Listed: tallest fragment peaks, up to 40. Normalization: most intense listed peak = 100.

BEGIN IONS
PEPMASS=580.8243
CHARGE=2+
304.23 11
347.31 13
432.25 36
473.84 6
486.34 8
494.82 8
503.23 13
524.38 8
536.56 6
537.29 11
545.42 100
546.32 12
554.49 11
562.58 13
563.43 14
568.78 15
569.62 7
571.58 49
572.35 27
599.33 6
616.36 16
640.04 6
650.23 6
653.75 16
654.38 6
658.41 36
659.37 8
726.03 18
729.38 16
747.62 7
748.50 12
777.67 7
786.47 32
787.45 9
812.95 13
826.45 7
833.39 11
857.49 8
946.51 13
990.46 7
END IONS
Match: LGGFQILQER
Match confidence: 0.99
Chemical formula: C52H85N15O15
Monoisotopic mass: 1159.6350 Da
Mass error: -0.8 ppm
Order taken from the database: G3-F4, E9-R10
Fragment assignments: 304.23 is y2 +ER; 432.25 is y3 +Q; 545.42 is y4 +L; 658.41 is y5 +I; 786.47 is y6 +Q; 990.46 is y8 +GF; 524.38 is y9^2+ +G; 503.23 is b5; 616.36 is b6 +I; 729.38 is b7 +L; 857.49 is b8 +Q; 486.34 is b5-NH3; 599.33 is b6-NH3; 347.31 is a4; 571.58 is parent-H2O^2+; 546.32 is y4 isotope; 659.37 is y5 isotope; 787.45 is y6 isotope

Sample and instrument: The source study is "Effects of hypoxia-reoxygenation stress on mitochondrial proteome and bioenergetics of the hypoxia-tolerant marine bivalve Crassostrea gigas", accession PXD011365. Source organism: Magallana gigas. The digesting enzyme was trypsin. MS2 resolution: low (0.5 m/z tolerance).